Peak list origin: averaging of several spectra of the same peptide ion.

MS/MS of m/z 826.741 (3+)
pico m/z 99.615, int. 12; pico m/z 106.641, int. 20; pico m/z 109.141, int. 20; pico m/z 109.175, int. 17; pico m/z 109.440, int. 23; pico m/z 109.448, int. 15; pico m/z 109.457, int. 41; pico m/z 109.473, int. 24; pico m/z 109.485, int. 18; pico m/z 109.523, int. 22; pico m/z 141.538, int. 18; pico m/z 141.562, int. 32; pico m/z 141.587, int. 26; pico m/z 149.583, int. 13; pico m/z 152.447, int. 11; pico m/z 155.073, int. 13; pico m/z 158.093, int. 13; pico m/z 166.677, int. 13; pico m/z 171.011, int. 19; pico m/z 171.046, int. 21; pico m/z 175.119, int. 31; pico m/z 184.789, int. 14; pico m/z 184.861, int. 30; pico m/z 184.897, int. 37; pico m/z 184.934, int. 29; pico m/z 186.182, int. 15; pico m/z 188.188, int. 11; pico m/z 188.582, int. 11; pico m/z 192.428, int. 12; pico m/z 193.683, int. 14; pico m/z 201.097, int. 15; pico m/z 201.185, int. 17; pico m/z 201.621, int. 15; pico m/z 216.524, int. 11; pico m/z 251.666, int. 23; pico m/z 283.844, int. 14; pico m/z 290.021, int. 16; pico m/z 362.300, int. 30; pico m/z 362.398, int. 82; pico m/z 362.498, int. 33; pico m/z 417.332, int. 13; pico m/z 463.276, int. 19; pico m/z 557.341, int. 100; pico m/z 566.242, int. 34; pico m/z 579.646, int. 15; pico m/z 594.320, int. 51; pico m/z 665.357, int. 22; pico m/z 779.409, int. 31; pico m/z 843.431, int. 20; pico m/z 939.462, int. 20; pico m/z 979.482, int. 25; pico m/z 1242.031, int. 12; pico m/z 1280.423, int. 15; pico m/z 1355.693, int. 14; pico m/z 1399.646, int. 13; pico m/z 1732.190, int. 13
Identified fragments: 175.119 (y1+ +R) | 557.341 (y5+) | 843.431 (y8+ +GND) | 463.276 (b2+ +[iTRAQ8plex]-SA) | 594.320 (b3+ +M) | 665.357 (b4+ +A) | 779.409 (b5+ +N) | 979.482 (b7+ +AE) | 158.093 (y1-NH3+)
Candidates, best first:
- [iTRAQ8plex]-SAMANAEVDDDVLGNDPTALR - strong, 90%
Elemental formula: C95[13C]7H168N29[15N]O39S; Monoisotopic mass: 2477.2011 Da; Explained intensity: 25%; Taxon: Arabidopsis thaliana

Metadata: The material is from Arabidopsis thaliana. Fragmentation was done with HCD.